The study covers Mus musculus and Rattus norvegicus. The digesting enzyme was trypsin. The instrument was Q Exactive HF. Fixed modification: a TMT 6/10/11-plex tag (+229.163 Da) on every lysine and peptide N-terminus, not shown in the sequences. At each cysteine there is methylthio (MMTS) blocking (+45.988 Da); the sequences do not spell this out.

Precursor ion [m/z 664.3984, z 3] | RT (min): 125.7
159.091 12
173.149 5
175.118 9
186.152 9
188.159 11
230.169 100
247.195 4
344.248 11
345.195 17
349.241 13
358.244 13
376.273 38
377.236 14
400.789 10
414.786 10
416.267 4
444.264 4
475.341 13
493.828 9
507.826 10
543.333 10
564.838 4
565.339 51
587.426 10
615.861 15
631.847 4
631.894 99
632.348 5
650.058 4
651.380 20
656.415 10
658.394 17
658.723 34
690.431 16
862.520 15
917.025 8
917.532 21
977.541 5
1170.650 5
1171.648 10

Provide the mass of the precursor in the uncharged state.
1990.173 Da. Working: subtract the proton mass 1.00728 from the m/z, then multiply by 3.

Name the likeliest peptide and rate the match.
KQLWDTANTVK [confident, 99%]

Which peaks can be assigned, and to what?
159.091 W immonium; 230.169 whole tag; 349.241 b2-H2O^2+; 358.244 b2^2+; 376.273 y1; 414.786 b3^2+; 475.341 y2; 507.826 b4^2+; 565.339 b5^2+; 587.426 b1; 615.861 b6^2+; 651.380 b7^2+; 658.394 precursor-H2O^3+; 658.723 precursor-NH3^3+; 690.431 y4; 862.520 y6; 977.541 y7

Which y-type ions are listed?
y1, y2, y4, y6 and y7.